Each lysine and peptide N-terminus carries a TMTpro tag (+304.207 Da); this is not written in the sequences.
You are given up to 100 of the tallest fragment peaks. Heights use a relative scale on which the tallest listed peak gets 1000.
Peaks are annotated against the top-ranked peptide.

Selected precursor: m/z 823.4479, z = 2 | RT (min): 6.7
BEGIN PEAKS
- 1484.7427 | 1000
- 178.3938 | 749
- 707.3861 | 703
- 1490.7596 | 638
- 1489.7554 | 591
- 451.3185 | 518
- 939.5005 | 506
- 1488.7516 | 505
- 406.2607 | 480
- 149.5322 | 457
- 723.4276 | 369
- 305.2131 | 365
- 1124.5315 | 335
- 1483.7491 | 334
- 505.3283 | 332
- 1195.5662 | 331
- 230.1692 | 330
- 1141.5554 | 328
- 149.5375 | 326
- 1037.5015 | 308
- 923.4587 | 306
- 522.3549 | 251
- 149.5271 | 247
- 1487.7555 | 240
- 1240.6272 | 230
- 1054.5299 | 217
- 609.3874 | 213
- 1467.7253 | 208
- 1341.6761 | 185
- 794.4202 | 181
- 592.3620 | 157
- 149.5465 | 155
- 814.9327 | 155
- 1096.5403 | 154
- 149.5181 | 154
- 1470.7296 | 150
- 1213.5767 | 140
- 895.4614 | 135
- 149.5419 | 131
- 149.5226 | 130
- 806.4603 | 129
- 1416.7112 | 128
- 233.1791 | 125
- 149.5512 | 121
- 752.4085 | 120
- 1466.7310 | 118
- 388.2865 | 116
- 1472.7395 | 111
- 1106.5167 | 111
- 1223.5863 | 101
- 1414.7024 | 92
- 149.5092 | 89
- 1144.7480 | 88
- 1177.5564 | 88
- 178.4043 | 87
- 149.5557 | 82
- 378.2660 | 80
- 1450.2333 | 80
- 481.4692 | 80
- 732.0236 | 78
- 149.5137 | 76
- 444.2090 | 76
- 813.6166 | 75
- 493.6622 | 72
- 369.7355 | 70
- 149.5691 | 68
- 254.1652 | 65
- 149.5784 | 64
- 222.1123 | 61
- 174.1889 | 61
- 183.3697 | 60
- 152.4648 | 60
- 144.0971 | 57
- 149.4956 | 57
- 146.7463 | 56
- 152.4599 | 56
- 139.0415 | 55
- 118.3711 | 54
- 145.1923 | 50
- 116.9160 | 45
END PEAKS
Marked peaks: 451.3185 = y1, 522.3549 = y2, 609.3874 = y3, 723.4276 = y4, 939.5005 = y6, 1054.5299 = y7, 1141.5554 = y8, 1240.6272 = y9, 406.2607 = b1, 505.3283 = b2, 592.3620 = b3, 707.3861 = b4, 794.4202 = b5, 923.4587 = b6, 1037.5015 = b7, 1124.5315 = b8, 1195.5662 = b9, 1106.5167 = b8-H2O, 1177.5564 = b9-H2O, 378.2660 = a1, 895.4614 = a6, 1096.5403 = a8, 814.9327 = parent-NH3^2, 305.2131 = whole tag
Plausible peptides:
- TVSDSENSAK (0.99)
PTMs: only the fixed ones | Molecular formula: C56[13C]14H118N14[15N]4O26 | Monoisotopic mass: 1644.8816 Da | Explained intensity: 42% | Protein match: Mitochondrial intermembrane space import and assembly protein 40 (MIA40, P36046) | Organism: Saccharomyces cerevisiae | Observed mass: 1644.881 Da | Order not shown by the fragments: none

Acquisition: Sampled organism(s): Saccharomyces cerevisiae. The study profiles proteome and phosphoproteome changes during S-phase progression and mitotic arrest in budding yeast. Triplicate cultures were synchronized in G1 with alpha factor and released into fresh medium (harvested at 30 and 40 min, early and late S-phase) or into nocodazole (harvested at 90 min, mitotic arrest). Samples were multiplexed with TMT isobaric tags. Cells harvested by centrifugation, rinsed with 20% TCA, digested, TMT-labelled and multiplexed; proteome and phosphopeptide-enriched fractions analysed on Orbitrap Fusion Lumos and Orbitrap Eclipse. Cleavage enzyme: trypsin. Ions fragmented via HCD.